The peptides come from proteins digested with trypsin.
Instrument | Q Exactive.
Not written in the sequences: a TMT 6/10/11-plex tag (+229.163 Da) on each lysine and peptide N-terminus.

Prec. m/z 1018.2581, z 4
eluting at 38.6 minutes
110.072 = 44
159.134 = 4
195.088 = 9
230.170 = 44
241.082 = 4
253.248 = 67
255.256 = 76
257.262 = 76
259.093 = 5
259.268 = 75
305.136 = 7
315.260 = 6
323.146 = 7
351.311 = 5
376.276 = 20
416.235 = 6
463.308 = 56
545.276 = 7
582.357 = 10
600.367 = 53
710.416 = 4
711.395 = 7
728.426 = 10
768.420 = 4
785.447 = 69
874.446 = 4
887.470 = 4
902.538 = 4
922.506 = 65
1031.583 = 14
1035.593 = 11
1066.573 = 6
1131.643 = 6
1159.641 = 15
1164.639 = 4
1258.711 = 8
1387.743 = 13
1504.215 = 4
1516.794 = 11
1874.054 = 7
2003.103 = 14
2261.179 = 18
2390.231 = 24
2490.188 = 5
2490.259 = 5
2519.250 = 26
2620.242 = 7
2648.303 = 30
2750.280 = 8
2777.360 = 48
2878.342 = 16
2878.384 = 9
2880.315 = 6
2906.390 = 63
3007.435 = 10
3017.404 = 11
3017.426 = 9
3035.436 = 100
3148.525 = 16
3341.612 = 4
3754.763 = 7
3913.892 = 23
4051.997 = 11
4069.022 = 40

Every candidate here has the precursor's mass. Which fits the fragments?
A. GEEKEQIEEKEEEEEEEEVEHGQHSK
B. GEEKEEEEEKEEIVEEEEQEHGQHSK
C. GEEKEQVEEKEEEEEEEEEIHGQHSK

C
Matched b and y ions by option: 12 for A, 11 for B and 27 for C.

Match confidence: 99%
Marked peaks: {"y1": 376.28, "y2": 463.31, "y3": 600.37, "y4": 728.43, "y5": 785.45, "y6": 922.51, "y7": 1035.59, "y8": 1164.64, "b2": 416.24, "b3": 545.28, "b4": 902.54, "b5": 1031.58, "b6": 1159.64, "b7": 1258.71, "b8": 1387.74, "b9": 1516.79, "b10": 1874.05, "b11": 2003.10, "b12++": 1066.57, "b13": 2261.18, "b14": 2390.23, "b15": 2519.25, "b16": 2648.30, "b17": 2777.36, "b18": 2906.39, "b19": 3035.44, "b20": 3148.53, "y3-H2O": 582.36, "y4-H2O": 710.42, "y5-NH3": 768.42, "b19-H2O": 3017.43, "a6": 1131.64, "a18": 2878.38, "a19": 3007.44, "HG internal": 195.09, "EE-H2O internal": 241.08, "EE internal": 259.09, "HGQ internal": 323.15, "immonium H": 110.07, "cleaved tag": 230.17}